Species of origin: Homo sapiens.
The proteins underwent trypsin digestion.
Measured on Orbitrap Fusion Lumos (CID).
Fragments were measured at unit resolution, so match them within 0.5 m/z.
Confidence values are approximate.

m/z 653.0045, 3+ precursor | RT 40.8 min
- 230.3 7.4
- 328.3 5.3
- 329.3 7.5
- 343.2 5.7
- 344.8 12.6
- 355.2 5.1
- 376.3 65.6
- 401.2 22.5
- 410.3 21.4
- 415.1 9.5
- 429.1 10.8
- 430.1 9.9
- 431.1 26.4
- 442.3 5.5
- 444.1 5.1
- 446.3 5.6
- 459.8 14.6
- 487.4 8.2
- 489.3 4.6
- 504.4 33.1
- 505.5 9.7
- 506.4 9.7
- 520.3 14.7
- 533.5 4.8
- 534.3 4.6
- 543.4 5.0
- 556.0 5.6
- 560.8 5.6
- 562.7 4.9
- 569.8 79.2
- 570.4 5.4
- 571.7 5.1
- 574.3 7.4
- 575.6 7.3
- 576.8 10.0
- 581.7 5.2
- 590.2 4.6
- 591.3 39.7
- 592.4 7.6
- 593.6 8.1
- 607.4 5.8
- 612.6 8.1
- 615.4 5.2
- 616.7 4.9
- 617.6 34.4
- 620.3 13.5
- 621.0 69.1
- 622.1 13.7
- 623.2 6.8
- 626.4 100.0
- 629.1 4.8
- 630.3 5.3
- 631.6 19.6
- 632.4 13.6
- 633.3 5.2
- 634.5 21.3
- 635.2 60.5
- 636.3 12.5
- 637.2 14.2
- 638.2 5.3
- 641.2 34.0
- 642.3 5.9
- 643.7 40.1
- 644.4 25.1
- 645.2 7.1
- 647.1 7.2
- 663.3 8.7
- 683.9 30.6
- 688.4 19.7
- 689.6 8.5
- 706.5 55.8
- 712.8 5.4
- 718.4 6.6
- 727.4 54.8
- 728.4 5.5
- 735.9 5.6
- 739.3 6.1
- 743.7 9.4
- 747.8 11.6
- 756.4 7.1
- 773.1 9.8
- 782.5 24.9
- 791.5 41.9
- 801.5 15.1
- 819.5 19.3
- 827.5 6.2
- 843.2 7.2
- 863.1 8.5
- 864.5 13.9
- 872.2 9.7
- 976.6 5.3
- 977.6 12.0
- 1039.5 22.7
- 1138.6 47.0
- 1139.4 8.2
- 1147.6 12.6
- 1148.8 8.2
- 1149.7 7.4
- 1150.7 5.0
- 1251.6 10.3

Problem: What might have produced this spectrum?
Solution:
- DVAC[Carbamidomethyl]GANHTLVLDSQK[TMT6plex] - 0.99

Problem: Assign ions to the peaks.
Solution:
- 376.3: y1
- 410.3: y5^2
- 446.3: b4
- 459.8: y6^2
- 487.4: y2-17
- 504.4: y2
- 505.5: y2 iso1
- 520.3: b10^2
- 569.8: b11^2
- 574.3: b6
- 591.3: y3
- 592.4: y3 iso1
- 617.6: b12-18^2
- 626.4: b12^2
- 635.2: y9^2
- 683.9: b13^2
- 688.4: y4-18 or b7
- 706.5: y4
- 727.4: b14^2
- 756.4: y12^2
- 782.5: b15-18^2
- 791.5: b15^2
- 801.5: y5-18
- 819.5: y5
- 863.1: y14-18^2
- 872.2: y14^2
- 1039.5: b10
- 1138.6: b11
- 1139.4: b11 iso1
- 1251.6: b12

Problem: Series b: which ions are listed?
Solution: b4, b6, b10, b11, b12, b13, b14 and b15.

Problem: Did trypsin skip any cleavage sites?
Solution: Zero.

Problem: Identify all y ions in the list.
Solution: y1, y2, y3, y4, y5, y6, y9, y12 and y14.